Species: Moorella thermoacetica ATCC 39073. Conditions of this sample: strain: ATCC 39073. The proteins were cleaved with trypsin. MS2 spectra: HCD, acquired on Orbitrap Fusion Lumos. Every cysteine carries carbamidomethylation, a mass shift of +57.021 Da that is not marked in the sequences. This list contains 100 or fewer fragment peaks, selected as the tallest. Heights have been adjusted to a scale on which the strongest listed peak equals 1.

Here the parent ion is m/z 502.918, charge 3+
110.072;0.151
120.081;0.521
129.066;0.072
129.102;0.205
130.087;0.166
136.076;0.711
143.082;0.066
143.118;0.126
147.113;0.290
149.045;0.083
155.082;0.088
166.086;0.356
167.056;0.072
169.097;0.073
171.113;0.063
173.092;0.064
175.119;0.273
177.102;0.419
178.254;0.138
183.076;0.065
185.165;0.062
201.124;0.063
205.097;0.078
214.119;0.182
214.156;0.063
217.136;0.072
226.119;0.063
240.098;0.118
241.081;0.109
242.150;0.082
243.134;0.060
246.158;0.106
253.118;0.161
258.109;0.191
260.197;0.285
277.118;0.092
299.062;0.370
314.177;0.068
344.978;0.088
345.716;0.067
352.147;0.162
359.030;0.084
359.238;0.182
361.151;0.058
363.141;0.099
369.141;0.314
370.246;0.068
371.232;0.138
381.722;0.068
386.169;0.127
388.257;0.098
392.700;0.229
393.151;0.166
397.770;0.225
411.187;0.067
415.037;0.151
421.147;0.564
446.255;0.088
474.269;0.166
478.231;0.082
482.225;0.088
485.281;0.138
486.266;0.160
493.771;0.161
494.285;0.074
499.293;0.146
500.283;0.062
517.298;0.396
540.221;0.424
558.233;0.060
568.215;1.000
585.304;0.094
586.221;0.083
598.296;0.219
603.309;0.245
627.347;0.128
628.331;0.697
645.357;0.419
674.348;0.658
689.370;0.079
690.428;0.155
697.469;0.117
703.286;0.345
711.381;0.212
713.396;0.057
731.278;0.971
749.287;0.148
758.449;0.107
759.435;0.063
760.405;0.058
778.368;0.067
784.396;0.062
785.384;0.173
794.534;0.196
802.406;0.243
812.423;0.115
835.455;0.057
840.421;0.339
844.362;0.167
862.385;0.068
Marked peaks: 147.113 [y1], 260.197 [y2], 388.257 [y3], 517.298 [y4], 645.357 [y5], 758.449 [y6], 603.309 [y9^2], 586.221 [b5], 749.287 [b6], 862.385 [b7], 129.102 [y1-18], 130.087 [y1-17], 370.246 [y3-18], 371.232 [y3-17], 499.293 [y4-18], 627.347 [y5-18], 628.331 [y5-17], 314.177 [y5-18^2], 421.147 [b4-18], 568.215 [b5-18], 731.278 [b6-18], 844.362 [b7-18], 558.233 [a5], 214.156 [internal LQ-28], 240.098 [internal QE-18], 242.150 [internal LQ], 258.109 [internal QE], 386.169 [internal QEQ], 110.072 [imm(H)], 120.081 [imm(F)], 136.076 [imm(Y)]
Suggested sequence: EGDHFYLQEQIK
How sure: very likely, 90%
Modified residues: none | Molecular formula: C68H99N17O22 | Theoretical neutral mass: 1505.7151 Da | Explained intensity: 46% | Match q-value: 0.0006